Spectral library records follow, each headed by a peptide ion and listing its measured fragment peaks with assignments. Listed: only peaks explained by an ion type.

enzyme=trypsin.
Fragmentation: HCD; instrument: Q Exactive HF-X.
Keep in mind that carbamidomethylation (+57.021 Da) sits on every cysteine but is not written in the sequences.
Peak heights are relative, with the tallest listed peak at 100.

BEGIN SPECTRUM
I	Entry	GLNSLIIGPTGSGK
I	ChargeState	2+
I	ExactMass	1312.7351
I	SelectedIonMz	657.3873
No.              m/z              abundance [%]    label
1                129.104          36               y1-H2O
2                130.088          21               y1-NH3
3                143.120          24               a2
4                147.115          36               y1
5                171.115          19               b2
6                202.087          17               internal GSG
7                285.159          11               b3
8                315.171          17               internal LNS
9                348.192          12               y4
10               354.182          19               b4-H2O
11               457.283          13               a5
12               467.267          18               b5-H2O
13               468.254          12               b5-NH3
14               485.279          16               b5
15               546.294          28               y6
16               585.310          12               y7-H2O
17               603.318          100              y7
18               716.404          83               y8
19               829.489          69               y9
20               942.573          14               y10
21               1029.605         11               y11
END SPECTRUM
Est. probability: 99%